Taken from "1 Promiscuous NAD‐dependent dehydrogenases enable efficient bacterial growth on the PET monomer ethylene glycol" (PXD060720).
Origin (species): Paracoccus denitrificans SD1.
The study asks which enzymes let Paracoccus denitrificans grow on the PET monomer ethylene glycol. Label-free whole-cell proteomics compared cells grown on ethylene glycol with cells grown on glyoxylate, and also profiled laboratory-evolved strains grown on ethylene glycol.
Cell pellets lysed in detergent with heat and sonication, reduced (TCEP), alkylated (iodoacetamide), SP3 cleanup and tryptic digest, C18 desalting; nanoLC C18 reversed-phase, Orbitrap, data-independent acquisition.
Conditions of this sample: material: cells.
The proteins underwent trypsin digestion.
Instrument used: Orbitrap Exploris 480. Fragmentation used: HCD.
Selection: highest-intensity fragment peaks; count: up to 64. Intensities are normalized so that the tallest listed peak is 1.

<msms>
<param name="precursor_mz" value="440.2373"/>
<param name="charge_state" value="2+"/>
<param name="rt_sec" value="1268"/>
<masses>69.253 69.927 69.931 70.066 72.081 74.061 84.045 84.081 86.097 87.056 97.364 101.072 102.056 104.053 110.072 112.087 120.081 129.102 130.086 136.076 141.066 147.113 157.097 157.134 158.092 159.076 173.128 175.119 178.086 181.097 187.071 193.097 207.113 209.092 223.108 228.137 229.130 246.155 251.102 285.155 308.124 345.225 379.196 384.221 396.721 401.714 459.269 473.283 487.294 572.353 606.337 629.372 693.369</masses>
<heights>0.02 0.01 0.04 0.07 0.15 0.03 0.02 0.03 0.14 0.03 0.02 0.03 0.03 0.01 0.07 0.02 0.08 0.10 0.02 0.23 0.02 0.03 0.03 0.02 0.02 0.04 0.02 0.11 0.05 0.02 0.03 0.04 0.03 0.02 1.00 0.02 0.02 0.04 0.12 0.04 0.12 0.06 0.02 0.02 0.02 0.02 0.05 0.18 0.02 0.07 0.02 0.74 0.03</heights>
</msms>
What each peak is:
175.119  y1 +R
246.155  y2 +A
345.225  y3 +V
473.283  y4 +Q
572.353  y5 +V
629.372  y6 +G
396.721  y7 2+ +Y
251.102  b2 +SY
308.124  b3 +G
158.092  y1-NH3
229.130  y2-NH3
223.108  a2
129.102  int(GV-CO)
157.097  int(GV)
285.155  int(GVQ)
384.221  int(GVQV)
72.081  Imm-V
84.045  Imm-Q-NH3
101.072  Imm-Q
112.087  Imm-R-NH3
136.076  Imm-Y
ID: SYGVQVAR
Confidence in the match: 99%
Monoisotopic mass: 878.4610 Da
Source protein: DNA mismatch repair protein MutS (mutS, A1B095)
Residues: 782-789
Precursor neutral mass: 878.460 Da